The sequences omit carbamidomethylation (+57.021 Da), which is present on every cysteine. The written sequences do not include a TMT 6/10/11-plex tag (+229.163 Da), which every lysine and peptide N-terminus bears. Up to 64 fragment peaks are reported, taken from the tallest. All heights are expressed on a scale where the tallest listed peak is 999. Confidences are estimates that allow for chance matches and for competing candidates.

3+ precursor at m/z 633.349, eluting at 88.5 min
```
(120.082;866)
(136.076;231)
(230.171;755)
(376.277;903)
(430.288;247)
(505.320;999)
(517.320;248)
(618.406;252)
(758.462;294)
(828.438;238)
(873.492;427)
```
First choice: SLSLQDFEMIEK
Reliability: secure, 99%
PTMs: only the fixed ones
Elemental formula: C79[13C]8H142N16[15N]2O26S
Species: Danio rerio
Order not shown by the fragments: S1-L2, L4-Q5, F7-M9
Peaks accounted for:
| m/z | ion |
|---|---|
| 120.082 | immonium F |
| 230.171 | whole tag |
| 376.277 | y1 |
| 430.288 | b2 |
| 505.320 | y2 |
| 517.320 | b3 |
| 618.406 | y3 |
| 758.462 | b5 |
| 873.492 | b6 |

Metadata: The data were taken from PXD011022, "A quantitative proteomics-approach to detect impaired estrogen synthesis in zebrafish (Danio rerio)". Taxonomy: Danio rerio. Conditions of this sample: material: testis; time: 21 days exposure. Cleaved with trypsin. Data were collected on Q Exactive.